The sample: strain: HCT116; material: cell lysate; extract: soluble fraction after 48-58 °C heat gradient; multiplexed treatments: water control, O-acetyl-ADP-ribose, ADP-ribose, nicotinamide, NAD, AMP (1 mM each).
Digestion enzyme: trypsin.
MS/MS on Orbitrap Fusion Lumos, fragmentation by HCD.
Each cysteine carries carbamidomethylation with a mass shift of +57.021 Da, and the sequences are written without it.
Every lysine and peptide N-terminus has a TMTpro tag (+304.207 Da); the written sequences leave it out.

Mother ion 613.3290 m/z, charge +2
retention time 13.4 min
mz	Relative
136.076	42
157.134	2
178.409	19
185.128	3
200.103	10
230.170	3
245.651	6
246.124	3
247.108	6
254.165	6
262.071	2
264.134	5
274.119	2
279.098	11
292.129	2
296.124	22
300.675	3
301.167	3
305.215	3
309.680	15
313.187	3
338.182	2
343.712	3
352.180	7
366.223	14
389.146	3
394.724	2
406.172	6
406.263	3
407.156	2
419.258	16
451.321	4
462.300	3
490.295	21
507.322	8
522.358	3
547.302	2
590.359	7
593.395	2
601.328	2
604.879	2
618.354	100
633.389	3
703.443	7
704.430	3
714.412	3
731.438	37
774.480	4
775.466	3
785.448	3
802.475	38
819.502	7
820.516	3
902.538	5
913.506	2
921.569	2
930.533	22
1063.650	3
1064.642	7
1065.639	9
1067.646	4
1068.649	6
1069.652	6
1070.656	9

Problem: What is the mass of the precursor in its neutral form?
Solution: Using (m/z − 1.00728) × 2, the mass is 1224.643 Da.

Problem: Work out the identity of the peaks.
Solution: 296.124 y2 +YN, 419.258 b1 +N, 490.295 b2 +A, 618.354 b3 +Q, 731.438 b4 +L, 802.475 b5 +A, 930.533 b6 +Q, 279.098 y2-NH3, 406.172 y3-H2O, 407.156 y3-NH3, 601.328 b3-NH3, 714.412 b4-NH3, 785.448 b5-NH3, 913.506 b6-NH3, 462.300 a2, 590.359 a3, 703.443 a4, 774.480 a5, 902.538 a6, 157.134 internal LA-CO, 185.128 internal LA, 200.103 internal AQ, 264.134 internal QY-CO, 292.129 internal QY, 313.187 internal AQL, 136.076 imm(Y), 305.215 intact tag

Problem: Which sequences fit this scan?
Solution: NAQLAQYN
Conf.: 0.99
Close rivals: none close

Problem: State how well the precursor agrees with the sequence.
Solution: The theoretical value, m/z 613.3284, yields a relative error of +0.9 ppm.

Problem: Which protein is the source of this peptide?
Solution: Threonine--tRNA ligase 2, cytoplasmic (TARS3, A2RTX5), residues 743 to 750 (not unique: other genes encoding it, 1).

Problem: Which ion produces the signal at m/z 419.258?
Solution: m/z 419.258 = b1; the first residue (N), charge 1+.